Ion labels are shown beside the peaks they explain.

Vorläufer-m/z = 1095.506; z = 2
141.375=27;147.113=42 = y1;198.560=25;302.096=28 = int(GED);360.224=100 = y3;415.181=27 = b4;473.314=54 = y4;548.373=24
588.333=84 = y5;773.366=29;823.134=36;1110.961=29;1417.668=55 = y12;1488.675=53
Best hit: LGEDSAEAEQDQSLEDINVK
Confidence in the match: probable
Modified residues: none
Calculated mass: 2188.9972 Da
Matched intensity: 63%
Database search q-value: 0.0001
Species: Bacillus subtilis
Stretches of unproven order: L1-D4, S5-A8, E9-E15, N18-V19

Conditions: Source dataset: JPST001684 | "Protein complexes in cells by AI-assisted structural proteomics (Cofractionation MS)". The sample was prepared from Bacillus subtilis subsp. subtilis str. 168. Recorded for this sample: strain: 168. The digest was prepared with trypsin. Instrument: Q Exactive.